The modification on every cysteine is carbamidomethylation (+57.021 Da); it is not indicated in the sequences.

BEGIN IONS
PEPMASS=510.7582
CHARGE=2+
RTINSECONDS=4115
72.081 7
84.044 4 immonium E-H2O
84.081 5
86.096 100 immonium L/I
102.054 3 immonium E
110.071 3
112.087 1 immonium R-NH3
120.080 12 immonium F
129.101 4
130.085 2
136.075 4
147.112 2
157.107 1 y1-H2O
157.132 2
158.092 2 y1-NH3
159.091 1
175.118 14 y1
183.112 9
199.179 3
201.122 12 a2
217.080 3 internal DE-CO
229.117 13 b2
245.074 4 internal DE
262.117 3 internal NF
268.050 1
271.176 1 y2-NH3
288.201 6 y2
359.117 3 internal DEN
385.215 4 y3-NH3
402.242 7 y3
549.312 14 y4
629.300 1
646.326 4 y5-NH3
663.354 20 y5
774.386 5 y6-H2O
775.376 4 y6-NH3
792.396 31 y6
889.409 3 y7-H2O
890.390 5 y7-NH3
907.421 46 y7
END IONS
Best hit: IDENFNLR - very high, 99%
Calculated monoisotopic mass: 1019.5036 Da | Precursor mass error: -1.7 ppm | Intensity explained: 88% | Order not fixed by the main ion series: none

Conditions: Organism: Mytilus edulis. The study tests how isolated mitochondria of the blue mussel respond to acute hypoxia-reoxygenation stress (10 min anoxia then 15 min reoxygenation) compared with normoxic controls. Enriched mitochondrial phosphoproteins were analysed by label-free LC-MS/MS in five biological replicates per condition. Conditions of this sample: material: digestive gland mitochondria; extract: phosphoprotein enrichment; treatment: normoxic control. The enzyme used for digestion was trypsin. The instrument in this experiment was Q Exactive.